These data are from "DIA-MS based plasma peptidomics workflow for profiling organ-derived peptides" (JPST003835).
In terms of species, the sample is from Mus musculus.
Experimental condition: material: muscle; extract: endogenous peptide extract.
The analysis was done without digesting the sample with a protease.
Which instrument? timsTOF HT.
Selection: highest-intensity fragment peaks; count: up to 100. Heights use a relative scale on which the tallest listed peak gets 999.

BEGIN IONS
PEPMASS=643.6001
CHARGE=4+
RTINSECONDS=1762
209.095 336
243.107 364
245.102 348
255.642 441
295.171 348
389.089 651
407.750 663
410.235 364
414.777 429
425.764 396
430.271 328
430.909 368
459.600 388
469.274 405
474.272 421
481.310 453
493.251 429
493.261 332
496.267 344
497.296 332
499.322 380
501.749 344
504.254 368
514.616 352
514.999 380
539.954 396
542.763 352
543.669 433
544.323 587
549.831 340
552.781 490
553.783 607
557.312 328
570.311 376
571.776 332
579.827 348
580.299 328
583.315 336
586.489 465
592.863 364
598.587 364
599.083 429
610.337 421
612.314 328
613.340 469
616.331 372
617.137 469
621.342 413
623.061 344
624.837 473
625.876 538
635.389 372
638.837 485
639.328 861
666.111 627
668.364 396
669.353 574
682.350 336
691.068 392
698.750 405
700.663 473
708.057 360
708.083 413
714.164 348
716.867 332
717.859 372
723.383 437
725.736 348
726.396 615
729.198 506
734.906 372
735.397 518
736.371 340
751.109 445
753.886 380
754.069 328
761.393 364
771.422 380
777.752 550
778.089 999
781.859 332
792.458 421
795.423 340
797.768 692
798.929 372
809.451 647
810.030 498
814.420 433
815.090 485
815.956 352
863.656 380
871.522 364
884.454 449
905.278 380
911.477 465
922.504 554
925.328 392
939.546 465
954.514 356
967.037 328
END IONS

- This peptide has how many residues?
  Residues: 23.

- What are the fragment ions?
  {"y5": 639.33, "y7 +GL": 809.45, "y8^2 +K": 469.27, "y17^3": 613.34, "y21^4": 583.32, "b4": 493.25, "b8^2": 496.27, "b9^2 +D": 553.78, "b11^2 +AV": 638.84, "b12^2 +S": 682.35, "b13^2 +A": 717.86, "b14^2 +S": 761.39, "b18^2": 967.04, "y6-NH3": 735.40, "b10-H2O^2": 580.30}

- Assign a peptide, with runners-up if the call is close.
  LQHNQLKEDAVSASLKGLKSLEY (99%)